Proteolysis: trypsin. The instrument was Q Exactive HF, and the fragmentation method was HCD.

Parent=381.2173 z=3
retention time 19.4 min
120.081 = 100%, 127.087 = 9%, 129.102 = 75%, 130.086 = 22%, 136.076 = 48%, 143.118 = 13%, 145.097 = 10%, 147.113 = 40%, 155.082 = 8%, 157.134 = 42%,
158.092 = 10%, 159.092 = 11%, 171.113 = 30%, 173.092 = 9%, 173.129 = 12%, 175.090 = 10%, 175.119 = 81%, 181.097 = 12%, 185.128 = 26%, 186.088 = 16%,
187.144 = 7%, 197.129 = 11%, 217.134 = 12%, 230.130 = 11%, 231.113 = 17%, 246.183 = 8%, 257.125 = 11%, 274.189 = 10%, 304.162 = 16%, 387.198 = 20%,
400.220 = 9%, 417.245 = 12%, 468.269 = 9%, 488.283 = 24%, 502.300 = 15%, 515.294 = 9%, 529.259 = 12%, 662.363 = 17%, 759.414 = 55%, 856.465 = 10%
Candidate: IATPPFKPDR (confident, 99%)
Modifications: none
Formula: C53H84N14O14
Precursor mass error: +0.8 ppm
Bonds covered: 7 of 9
Identified fragments:
y1: 175.12
y3: 387.20
y4: 515.29
y5: 662.36
y6: 759.41
y7: 856.47
b2: 185.13
y1-NH3: 158.09
a2: 157.13
internal AT-CO: 145.10
internal AT-H2O: 155.08
internal AT: 173.09
immonium F: 120.08